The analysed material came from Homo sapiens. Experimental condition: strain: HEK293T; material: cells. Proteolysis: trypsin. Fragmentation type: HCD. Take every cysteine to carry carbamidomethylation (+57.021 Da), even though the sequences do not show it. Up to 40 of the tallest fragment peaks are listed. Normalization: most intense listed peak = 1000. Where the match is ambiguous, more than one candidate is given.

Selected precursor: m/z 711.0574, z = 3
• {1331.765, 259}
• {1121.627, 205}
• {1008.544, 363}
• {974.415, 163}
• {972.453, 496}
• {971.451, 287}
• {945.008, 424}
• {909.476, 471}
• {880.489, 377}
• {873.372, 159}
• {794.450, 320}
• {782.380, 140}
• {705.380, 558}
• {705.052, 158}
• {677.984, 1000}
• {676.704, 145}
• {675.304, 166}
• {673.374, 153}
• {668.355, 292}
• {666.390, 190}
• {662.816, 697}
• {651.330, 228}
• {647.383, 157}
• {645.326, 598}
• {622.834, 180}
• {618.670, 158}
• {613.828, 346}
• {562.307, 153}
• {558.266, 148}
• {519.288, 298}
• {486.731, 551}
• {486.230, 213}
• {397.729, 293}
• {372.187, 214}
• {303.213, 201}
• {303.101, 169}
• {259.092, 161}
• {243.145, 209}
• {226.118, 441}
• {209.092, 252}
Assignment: NKEGNKEPILVDFKTDRK
Estimated confidence: 0.99
Chemical formula: C93H155N27O30
Precursor error: +3.3 ppm
Protein: Protein SON (SON, P18583)
Protein's organism: Homo sapiens
Residues whose order the peaks leave open: N1-K2, G4-E7, P8-I9, T15-D16, R17-K18
Fragment assignments:
303.213,y2+
519.288,y4+
647.383,y5+
794.450,y6+
397.729,y6++
909.476,y7+
1008.544,y8+
1121.627,y9+
1331.765,y11+
666.390,y11++
880.489,y15++
945.008,y16++
243.145,b2+
372.187,b3+
562.307,b10++
226.118,b2-NH3+
782.380,b7-H2O+
705.052,precursor-H2O+++
705.380,precursor-NH3+++